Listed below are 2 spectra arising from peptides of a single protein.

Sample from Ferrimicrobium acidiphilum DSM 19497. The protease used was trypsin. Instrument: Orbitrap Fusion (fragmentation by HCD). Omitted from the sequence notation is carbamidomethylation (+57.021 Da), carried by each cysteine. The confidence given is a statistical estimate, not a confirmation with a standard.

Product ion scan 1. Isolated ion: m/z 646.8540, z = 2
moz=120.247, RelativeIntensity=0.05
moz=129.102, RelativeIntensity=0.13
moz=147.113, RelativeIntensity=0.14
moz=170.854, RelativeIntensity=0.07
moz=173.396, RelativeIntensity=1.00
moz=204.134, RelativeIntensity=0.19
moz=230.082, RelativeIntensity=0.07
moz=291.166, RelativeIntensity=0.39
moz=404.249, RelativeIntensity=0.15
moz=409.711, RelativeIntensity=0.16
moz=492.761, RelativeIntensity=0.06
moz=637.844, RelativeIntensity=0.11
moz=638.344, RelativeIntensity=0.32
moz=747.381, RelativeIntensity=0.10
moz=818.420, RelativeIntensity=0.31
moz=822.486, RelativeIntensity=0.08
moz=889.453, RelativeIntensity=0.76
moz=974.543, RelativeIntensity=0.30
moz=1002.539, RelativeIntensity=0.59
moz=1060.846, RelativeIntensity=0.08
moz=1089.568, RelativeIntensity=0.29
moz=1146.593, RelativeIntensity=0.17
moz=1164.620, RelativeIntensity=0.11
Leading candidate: NRAEYLAAISGK [99%]
Ion assignments: 147.113 -> y1 | 204.134 -> y2 | 291.166 -> y3 | 404.249 -> y4 | 747.381 -> b6 | 818.420 -> b7 | 409.711 -> b7(2+) | 889.453 -> b8 | 1002.539 -> b9 | 1089.568 -> b10 | 1146.593 -> b11 | 129.102 -> y1-H2O | 974.543 -> a9 | 637.844 -> p-H2O(2+) | 638.344 -> p-NH3(2+)

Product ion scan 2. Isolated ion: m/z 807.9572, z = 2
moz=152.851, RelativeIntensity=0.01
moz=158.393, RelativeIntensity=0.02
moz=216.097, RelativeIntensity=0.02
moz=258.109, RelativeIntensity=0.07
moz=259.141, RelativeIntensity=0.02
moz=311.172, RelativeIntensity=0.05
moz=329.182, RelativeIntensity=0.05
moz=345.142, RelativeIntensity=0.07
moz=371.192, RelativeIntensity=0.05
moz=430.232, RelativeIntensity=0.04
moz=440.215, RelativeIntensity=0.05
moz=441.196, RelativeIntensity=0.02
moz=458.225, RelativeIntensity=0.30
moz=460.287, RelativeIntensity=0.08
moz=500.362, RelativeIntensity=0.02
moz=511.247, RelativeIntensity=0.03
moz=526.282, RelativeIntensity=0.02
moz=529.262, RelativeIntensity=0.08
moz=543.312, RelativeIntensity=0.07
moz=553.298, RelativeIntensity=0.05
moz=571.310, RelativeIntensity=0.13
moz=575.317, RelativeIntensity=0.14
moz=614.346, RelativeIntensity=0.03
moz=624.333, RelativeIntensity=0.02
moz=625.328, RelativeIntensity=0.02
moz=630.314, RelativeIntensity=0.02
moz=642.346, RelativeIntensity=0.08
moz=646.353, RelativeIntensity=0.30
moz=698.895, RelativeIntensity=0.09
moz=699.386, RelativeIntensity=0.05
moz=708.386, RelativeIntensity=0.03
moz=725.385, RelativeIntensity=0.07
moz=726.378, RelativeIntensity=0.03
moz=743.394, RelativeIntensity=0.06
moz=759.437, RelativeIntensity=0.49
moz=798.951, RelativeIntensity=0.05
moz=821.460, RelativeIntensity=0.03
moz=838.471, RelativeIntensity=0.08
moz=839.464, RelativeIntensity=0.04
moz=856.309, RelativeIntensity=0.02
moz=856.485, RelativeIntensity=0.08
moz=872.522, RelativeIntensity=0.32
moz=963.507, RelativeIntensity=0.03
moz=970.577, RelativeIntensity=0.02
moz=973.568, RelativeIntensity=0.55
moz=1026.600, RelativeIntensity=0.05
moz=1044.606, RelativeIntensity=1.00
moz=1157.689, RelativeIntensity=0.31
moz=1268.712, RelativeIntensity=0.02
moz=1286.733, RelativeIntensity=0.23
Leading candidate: LSQEIATLLADTLAR [99%]
Ion assignments: 460.287 -> y4 | 575.317 -> y5 | 646.353 -> y6 | 759.437 -> y7 | 872.522 -> y8 | 973.568 -> y9 | 1044.606 -> y10 | 1157.689 -> y11 | 1286.733 -> y12 | 329.182 -> b3 | 458.225 -> b4 | 571.310 -> b5 | 642.346 -> b6 | 743.394 -> b7 | 856.485 -> b8 | 1026.600 -> y10-H2O | 1268.712 -> y12-H2O | 698.895 -> y13-H2O(2+) | 699.386 -> y13-NH3(2+) | 311.172 -> b3-H2O | 440.215 -> b4-H2O | 441.196 -> b4-NH3 | 553.298 -> b5-H2O | 624.333 -> b6-H2O | 725.385 -> b7-H2O | 838.471 -> b8-H2O | 430.232 -> a4 | 543.312 -> a5 | 798.951 -> p-H2O(2+) | 216.097 -> SQ internal | 258.109 -> QE internal | 345.142 -> SQE internal | 371.192 -> QEI internal

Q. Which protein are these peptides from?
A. Heptaprenyl diphosphate synthase component 2 (hepT, A0A0D8FXI8).

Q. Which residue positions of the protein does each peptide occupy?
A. LSQEIATLLADTLAR (125-139), NRAEYLAAISGK (157-168).

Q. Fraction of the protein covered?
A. 8%, that is 27 of 332 residues.